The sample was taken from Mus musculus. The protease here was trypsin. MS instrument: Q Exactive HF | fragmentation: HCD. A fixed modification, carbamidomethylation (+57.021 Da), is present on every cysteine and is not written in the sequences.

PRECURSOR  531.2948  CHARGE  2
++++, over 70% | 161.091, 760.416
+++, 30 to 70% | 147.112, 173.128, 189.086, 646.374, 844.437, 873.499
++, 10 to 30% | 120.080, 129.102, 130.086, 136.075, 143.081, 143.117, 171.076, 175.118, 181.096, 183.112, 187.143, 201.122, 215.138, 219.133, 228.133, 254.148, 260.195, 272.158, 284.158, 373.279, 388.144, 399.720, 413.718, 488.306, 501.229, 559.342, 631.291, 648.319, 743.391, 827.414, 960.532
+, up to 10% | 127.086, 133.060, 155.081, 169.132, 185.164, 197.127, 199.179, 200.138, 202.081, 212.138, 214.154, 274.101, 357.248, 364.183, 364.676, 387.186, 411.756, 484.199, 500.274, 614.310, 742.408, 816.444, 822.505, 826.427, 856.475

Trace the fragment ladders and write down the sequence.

The precursor appears at m/z 531.2948 with charge 2+; its neutral mass is 1060.575 Da.

y ladder from the C-terminus, baseline water + proton = 19.018:
y1 147.112: +128.094 = K
y2 260.195: +113.083 = L/I
y3 373.279: +113.084 = L/I
y4 488.306: +115.027 = D
y5 559.342: +71.036 = A
y6 646.374: +87.032 = S
y7 760.416: +114.042 = N
y8 873.499: +113.083 = L/I
y9 960.532: +87.033 = S
From the last y ion to the whole peptide (MH+): 101.05 = T

Peptide: TSLNSADLLK | calculated mass: 1060.576 Da. The mass differences alone cannot distinguish L from I.

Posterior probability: 99%
Matched peaks:
- y1, 147.112
- y2, 260.195
- y3, 373.279
- y4, 488.306
- y5, 559.342
- y6, 646.374
- y7, 760.416
- y8, 873.499
- y9, 960.532
- b2, 189.086
- y1-18, 129.102
- y1-17, 130.086
- y7-18, 742.408
- y7-17, 743.391
- y8-17, 856.475
- b2-18, 171.076
- b3-18, 284.158
- a2, 161.091
- int SL-28, 173.128
- int SL-18, 183.112
- int LN-28, 200.138
- int SL, 201.122
- int NS, 202.081
- int LN, 228.133
- int SAD, 274.101
- int SADL, 387.186
- int NSAD, 388.144